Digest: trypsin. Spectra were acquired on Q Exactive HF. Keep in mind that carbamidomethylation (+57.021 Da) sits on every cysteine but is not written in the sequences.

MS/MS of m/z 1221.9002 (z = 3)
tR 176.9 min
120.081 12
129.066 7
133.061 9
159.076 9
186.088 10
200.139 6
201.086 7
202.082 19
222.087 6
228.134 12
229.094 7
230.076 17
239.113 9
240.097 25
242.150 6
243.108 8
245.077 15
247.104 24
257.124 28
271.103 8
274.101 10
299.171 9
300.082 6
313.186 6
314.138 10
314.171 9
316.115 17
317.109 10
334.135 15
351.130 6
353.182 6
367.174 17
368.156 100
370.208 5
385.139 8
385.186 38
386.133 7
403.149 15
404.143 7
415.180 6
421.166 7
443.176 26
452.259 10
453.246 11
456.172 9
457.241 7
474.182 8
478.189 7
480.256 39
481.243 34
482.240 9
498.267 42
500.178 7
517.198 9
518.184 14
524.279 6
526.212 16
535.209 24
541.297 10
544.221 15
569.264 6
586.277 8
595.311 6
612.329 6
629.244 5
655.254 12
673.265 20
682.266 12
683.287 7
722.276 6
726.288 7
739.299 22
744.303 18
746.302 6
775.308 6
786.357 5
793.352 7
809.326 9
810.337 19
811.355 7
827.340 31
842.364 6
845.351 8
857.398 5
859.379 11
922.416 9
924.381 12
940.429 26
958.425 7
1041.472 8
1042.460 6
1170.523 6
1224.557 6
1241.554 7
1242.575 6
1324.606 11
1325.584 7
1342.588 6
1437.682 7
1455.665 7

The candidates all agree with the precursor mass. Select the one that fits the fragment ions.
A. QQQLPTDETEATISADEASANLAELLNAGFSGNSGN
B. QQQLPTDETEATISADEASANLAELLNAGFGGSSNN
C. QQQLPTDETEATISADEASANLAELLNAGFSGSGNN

B, sequence QQQLPTDETEATISADEASANLAELLNAGFGGSSNN. Compare the matched b and y ions: 15 for A, 19 for B and 16 for C.

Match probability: 0.99
Peak identities:
133.061 y1 +N
247.104 y2 +N
334.135 y3 +S
421.166 y4 +S
478.189 y5 +G
535.209 y6 +G
682.266 y7 +F
739.299 y8 +G
810.337 y9 +A
924.381 y10 +N
257.124 b2 +QQ
385.186 b3 +Q
498.267 b4 +L
595.311 b5 +P
940.429 b8 +TDE
1041.472 b9 +T
1170.523 b10 +E
1241.554 b11 +A
1342.588 b12 +T
229.094 y2-H2O
230.076 y2-NH3
317.109 y3-NH3
403.149 y4-H2O
404.143 y4-NH3
517.198 y6-H2O
518.184 y6-NH3
722.276 y8-NH3
239.113 b2-H2O
240.097 b2-NH3
367.174 b3-H2O
368.156 b3-NH3
480.256 b4-H2O
481.243 b4-NH3
922.416 b8-H2O
1224.557 b11-NH3
1324.606 b12-H2O
1325.584 b12-NH3
1437.682 b13-H2O
129.066 AG internal
159.076 SA internal
186.088 AN internal
200.139 NL-CO internal
201.086 EA internal
202.082 SN internal
228.134 NL internal
242.150 QL internal
243.108 NAG internal
245.077 DE internal
274.101 SAD internal
299.171 ANL internal
314.171 LAE internal
316.115 ADE internal
370.208 QQL internal
443.176 PTDE internal
544.221 PTDET internal
673.265 PTDETE internal
120.081 Imm-F